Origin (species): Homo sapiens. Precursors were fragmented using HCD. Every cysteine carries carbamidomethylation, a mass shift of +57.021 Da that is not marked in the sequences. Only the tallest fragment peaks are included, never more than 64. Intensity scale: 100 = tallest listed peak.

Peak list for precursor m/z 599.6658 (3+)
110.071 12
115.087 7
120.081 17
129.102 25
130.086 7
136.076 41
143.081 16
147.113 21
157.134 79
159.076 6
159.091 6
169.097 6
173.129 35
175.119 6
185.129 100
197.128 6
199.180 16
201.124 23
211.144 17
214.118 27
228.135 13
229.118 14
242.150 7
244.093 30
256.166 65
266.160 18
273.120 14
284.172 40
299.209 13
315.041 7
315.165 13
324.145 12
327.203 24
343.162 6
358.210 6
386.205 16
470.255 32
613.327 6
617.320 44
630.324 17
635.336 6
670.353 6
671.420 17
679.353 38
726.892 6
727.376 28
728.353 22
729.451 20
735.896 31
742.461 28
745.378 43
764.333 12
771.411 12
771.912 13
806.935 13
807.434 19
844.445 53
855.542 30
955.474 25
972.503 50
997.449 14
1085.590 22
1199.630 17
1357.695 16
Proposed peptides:
1. LAAALGTNLQVQFWHK, very strong
Monoisotopic mass: 1795.9733 Da; Precursor mass error: +1.2 ppm; Matched intensity: 73%; Source protein: Deoxyribonuclease-2-alpha (DNASE2, O00115); Residues: 243-258; Observed mass: 1795.976 Da
Peak annotations:
110.071 12 immonium H
115.087 7 internal AA-CO
120.081 17 immonium F
129.102 25 y(1)-H2O
130.086 7 y(1)-NH3
136.076 41 unknown
143.081 16 internal AA
147.113 21 y(1)
157.134 79 a(2)
159.076 6 internal GT
159.091 6 immonium W
169.097 6 unknown
173.129 35 unknown
175.119 6 unknown
185.129 100 b(2)
197.128 6 unknown
199.180 16 unknown
201.124 23 unknown
211.144 17 unknown
214.118 27 internal AAA
228.135 13 internal NL
229.118 14 unknown
242.150 7 internal LQ
244.093 30 unknown
256.166 65 b(3)
266.160 18 y(2)-H2O
273.120 14 internal GTN
284.172 40 y(2)
299.209 13 a(4)
315.041 7 unknown
315.165 13 unknown
324.145 12 internal WH
327.203 24 b(4)
343.162 6 unknown
358.210 6 unknown
386.205 16 internal LGTN
470.255 32 y(3)
613.327 6 unknown
617.320 44 y(4)
630.324 17 unknown
635.336 6 unknown
670.353 6 y(11)-H2O^2
671.420 17 unknown
679.353 38 y(11)^2
726.892 6 y(12)-H2O^2
727.376 28 y(12)-NH3^2
728.353 22 y(5)-NH3
729.451 20 unknown
735.896 31 y(12)^2
742.461 28 unknown
745.378 43 y(5)
764.333 12 unknown
771.411 12 y(13)^2
771.912 13 y(13)^2 13C
806.935 13 y(14)^2
807.434 19 y(14)^2 13C
844.445 53 y(6)
855.542 30 unknown
955.474 25 y(7)-NH3
972.503 50 y(7)
997.449 14 unknown
1085.590 22 y(8)
1199.630 17 y(9)
1357.695 16 y(11)